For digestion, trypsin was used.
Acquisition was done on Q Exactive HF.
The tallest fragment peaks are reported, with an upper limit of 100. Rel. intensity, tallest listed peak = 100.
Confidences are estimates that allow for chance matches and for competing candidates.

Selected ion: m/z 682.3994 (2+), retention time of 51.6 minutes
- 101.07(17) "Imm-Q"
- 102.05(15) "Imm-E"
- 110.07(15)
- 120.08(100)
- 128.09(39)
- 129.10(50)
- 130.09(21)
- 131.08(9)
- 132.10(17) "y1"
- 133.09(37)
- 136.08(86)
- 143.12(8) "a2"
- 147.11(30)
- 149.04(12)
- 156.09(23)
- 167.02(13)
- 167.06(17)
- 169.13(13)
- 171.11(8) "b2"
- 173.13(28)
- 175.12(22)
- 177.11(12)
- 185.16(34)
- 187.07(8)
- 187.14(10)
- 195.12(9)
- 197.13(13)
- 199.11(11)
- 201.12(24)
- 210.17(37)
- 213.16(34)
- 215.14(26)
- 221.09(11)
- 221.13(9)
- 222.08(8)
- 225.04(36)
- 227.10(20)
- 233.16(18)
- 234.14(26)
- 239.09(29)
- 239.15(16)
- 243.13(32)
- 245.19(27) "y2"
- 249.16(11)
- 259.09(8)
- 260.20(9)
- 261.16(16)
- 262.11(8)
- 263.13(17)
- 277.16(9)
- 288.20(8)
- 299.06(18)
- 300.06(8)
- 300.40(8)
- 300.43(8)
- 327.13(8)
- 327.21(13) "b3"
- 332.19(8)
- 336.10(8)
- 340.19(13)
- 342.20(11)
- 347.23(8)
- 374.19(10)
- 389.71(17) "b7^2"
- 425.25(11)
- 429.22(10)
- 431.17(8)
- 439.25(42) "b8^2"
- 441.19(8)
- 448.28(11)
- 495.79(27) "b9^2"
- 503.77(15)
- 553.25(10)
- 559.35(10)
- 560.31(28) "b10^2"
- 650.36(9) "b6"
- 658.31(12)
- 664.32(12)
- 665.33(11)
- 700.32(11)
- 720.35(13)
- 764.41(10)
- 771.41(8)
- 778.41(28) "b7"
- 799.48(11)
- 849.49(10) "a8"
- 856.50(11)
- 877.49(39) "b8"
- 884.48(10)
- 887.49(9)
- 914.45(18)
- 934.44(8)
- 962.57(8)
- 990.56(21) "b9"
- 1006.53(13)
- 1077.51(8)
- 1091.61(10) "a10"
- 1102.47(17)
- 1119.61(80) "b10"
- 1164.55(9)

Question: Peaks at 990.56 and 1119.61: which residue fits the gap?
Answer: Subtraction gives 129.05, which matches the residue mass of glutamate (E) (129.04).

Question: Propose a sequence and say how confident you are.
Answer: IGRPPEQVLEIL
Estimated confidence: very high, 99%

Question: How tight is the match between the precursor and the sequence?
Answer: m/z (calc) = 682.4008; error = -2.1 ppm.

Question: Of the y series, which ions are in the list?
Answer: y1 and y2.

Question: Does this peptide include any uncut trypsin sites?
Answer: No site was missed.

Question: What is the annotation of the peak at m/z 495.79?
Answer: The ion b9^2 accounts for m/z 495.79: the first 9 residues (IGRPPEQVL), charge 2+.